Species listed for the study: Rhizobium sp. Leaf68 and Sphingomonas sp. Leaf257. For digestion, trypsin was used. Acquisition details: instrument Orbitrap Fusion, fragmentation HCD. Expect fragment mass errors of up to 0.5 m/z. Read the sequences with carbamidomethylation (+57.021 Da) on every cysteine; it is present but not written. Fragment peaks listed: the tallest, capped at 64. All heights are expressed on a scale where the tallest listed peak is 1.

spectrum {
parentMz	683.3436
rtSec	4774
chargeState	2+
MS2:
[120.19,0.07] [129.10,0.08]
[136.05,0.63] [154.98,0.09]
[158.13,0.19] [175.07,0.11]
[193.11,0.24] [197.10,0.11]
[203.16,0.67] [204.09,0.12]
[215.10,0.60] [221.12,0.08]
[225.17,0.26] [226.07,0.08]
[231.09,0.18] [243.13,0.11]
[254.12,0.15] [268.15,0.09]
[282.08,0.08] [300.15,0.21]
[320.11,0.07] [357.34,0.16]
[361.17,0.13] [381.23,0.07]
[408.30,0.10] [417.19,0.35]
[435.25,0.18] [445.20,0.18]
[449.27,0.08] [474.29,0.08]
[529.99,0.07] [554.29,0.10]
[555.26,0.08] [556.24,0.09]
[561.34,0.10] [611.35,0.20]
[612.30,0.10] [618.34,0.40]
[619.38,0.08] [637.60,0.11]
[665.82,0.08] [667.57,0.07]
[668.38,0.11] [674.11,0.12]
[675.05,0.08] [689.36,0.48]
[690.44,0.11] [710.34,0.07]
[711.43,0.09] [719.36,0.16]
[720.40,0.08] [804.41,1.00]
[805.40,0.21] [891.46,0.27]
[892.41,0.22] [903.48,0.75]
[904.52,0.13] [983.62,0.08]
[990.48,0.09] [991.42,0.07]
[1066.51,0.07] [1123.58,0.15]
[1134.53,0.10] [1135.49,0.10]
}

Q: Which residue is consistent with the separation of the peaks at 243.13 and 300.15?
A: The interval measures 57.02 and matches glycine (G), residue mass 57.02.

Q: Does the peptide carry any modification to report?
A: No modification to report.

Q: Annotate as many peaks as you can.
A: y1 +R (175.07), y2 +W (361.17), y3 +L (474.29), y4 +S (561.34), y5 +G (618.34), y6 +A (689.36), y7 +D (804.41), y8 +V (903.48), y9 +Y (1066.51), y10 +G (1123.58), b2 +EL (243.13), b3 +G (300.15), y1-NH3 (158.13), b2-H2O (225.17), b3-H2O (282.08), b4-H2O (445.20), a2 (215.10), a4 (435.25), immonium Y (136.05), y5 M+1 (619.38), y6 M+1 (690.44), y8 M+1 (904.52)

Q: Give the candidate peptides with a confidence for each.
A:
1) ELGYVDAGSLWR | 0.99

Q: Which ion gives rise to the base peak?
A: The ion observed at m/z 804.41 is y7. It represents the last 7 residues (DAGSLWR), charge 1+.

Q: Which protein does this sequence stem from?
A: M2 family metallopeptidase (N4G62_06125, A0ABU5LNV3, Sphingomonas sanguinis), residues 206 to 217.